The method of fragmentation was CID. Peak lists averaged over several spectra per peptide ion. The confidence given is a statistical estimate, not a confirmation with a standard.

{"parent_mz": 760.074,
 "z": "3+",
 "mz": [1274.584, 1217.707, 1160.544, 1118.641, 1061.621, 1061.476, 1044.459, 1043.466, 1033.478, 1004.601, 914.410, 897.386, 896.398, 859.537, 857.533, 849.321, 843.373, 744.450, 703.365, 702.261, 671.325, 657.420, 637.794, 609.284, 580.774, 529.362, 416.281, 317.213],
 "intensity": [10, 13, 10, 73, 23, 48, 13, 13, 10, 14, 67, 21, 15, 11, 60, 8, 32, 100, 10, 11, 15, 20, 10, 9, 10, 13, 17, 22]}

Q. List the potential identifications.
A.
- LVDTNGAGDAFVGGFLSQLVLGK | 0.99

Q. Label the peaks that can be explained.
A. 744.450 -> y7, 1118.641 -> y11, 914.410 -> b10, 857.533 -> y8, 1061.476 -> b11, 843.373 -> b9, 1061.621 -> y10, 317.213 -> y3, 897.386 -> b10-NH3, 657.420 -> y6, 416.281 -> y4, 896.398 -> b10-H2O, 671.325 -> b7, 1004.601 -> y9, 529.362 -> y5, 1044.459 -> b11-H2O iso1, 1217.707 -> y12, 1043.466 -> b11-H2O, 1160.544 -> b12, 1033.478 -> a11, 1274.584 -> b14